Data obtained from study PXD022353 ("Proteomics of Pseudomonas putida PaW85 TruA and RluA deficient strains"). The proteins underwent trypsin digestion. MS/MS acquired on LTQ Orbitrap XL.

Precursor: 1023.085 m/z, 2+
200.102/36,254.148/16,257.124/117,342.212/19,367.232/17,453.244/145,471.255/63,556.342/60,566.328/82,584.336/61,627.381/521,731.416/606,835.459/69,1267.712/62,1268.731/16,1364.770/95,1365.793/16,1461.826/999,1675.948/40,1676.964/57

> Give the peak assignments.
m/z 627.381: y5
m/z 1267.712: y11
m/z 1364.770: y12 +P
m/z 1461.826: y13 +P
m/z 731.416: y13^2+
m/z 1675.948: y15 +TL
m/z 200.102: b2 +AQ
m/z 257.124: b3 +G
m/z 471.255: b5 +IT
m/z 584.336: b6 +L
m/z 835.459: b9 +PPG
m/z 453.244: b5-H2O
m/z 566.328: b6-H2O
m/z 556.342: a6
m/z 1676.964: y15 13C

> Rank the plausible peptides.
1. AQGITLPPGLEILDPELIR (prob. 99%)